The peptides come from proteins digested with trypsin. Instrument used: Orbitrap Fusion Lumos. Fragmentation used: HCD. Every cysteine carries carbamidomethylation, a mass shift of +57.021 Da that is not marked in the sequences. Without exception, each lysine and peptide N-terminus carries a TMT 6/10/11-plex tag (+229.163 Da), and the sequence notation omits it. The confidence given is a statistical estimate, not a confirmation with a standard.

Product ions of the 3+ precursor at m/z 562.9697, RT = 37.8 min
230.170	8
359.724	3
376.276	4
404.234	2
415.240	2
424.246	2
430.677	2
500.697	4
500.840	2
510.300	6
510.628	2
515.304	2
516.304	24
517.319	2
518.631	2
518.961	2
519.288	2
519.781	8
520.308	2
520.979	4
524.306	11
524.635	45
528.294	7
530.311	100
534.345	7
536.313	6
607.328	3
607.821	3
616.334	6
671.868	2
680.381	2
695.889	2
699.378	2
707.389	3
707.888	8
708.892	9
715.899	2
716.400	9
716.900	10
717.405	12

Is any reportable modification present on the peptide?
Yes, the peptide has phosphorylation on S4.

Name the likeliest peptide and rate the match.
1) SSLS(ph)RERGEK: 95%

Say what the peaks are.
230.170: intact tag
359.724: y4++
376.276: y1
404.234: b2
415.240: y5-H2O++
424.246: y5++
517.319: b3
530.311: precursor-H3PO4+++
607.328: b9-H3PO4++

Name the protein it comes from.
Eukaryotic translation initiation factor 4 gamma 1 (Eif4g1, Q6NZJ6), residues 1146 to 1155.

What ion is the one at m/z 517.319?
At m/z 517.319: b3, corresponding to the first 3 residues (SSL), charge 1+.

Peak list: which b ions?
b2 and b3.